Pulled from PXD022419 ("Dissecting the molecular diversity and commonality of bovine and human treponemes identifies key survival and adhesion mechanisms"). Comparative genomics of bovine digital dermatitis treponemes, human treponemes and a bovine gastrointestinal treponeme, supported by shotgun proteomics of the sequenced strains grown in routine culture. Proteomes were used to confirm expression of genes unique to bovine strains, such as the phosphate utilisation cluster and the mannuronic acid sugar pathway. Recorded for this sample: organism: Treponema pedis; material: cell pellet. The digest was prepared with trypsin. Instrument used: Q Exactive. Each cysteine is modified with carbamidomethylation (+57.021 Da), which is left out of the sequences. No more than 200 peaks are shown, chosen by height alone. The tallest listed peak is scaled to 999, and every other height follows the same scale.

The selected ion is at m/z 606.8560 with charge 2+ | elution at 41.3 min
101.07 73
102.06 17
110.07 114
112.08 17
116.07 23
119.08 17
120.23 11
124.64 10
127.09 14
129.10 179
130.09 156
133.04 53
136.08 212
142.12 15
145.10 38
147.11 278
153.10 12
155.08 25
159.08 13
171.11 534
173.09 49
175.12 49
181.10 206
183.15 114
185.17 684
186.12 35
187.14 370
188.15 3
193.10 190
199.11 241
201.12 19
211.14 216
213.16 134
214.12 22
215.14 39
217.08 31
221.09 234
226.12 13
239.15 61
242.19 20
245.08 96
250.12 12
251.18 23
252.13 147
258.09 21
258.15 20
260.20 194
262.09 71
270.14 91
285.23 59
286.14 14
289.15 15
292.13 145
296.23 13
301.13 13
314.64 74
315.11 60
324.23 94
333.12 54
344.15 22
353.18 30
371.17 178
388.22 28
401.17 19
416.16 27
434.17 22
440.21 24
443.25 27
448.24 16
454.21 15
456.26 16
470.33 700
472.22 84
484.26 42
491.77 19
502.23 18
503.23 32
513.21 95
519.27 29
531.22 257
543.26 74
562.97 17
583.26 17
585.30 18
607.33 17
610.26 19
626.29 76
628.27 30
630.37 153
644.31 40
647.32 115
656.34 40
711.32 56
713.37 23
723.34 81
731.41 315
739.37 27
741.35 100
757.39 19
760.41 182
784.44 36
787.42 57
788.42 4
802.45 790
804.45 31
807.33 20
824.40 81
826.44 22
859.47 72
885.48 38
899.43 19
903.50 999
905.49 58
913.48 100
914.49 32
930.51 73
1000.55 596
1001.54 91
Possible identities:
1) VLPTATCPLIK (confident)
Formula: C55H97N13O15S
Mass error: +2.2 ppm
Cleavages seen: 8 of 10
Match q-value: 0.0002
Labelled peaks: y1-H2O (129.10), y1-NH3 (130.09), C(cam) immonium (133.04), internal-TA-CO (145.10), y1 (147.11), internal-TA-H2O (155.08), internal-PT-CO (171.11), internal-TA (173.09), internal-PT-H2O (181.10), internal-LP-CO (183.15), a2 (185.17), internal-PT (199.11), internal-LP (211.14), b2 (213.16), y2-H2O (242.19), internal-PTA-H2O (252.13), internal-CP (258.09), y2 (260.20), internal-TC (262.09), internal-PTA (270.14), internal-ATC-H2O (315.11), internal-PLI (324.23), internal-ATC (333.12), internal-CPL (371.17), internal-TATC (434.17), y8-H2O++ (443.25), y4 (470.33), internal-TCPL (472.22), internal-CPLI (484.26), internal-PTATC (531.22), internal-PTATCP (628.27), y5 (630.37), y6 (731.41), y7-H2O (784.44), y7 (802.45), y8 (903.50), y9 (1000.55)